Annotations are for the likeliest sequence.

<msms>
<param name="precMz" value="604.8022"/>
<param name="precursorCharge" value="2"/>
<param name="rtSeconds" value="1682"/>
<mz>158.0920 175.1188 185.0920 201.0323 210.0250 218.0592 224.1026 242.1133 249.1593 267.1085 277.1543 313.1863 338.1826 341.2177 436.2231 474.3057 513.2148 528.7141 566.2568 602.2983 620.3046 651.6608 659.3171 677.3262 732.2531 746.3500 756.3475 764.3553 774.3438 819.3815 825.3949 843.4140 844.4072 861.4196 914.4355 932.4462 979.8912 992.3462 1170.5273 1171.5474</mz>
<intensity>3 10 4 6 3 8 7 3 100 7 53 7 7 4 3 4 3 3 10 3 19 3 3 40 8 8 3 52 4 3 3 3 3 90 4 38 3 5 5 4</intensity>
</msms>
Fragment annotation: y4 436.2231, y6 620.3046, y7 677.3262, y8 764.3553, y9 861.4196, y10 932.4462, b2 277.1543, y6-H2O 602.2983, y7-H2O 659.3171, y8-H2O 746.3500, y10-H2O 914.4355, a2 249.1593, int(PS) 185.0920, int(PSG-H2O) 224.1026, int(PSG) 242.1133
Sequences that fit:
1) YLAPSGPSGTMK 99%
Modified residues: none
Monoisotopic mass: 1207.5907 Da
Mass error: -0.7 ppm
Share of listed intensity explained: 78%
Backbone bonds with an ion: 6 of 11
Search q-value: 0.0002
Observed mass: 1207.590 Da
Residues whose order the peaks leave open: Y1-L2, P7-S8, G9-K12

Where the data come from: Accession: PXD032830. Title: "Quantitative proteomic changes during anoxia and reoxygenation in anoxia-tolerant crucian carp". Recorded for this sample: organism: Carassius carassius. Protease for the digest: trypsin. Acquisition instrument: Q Exactive.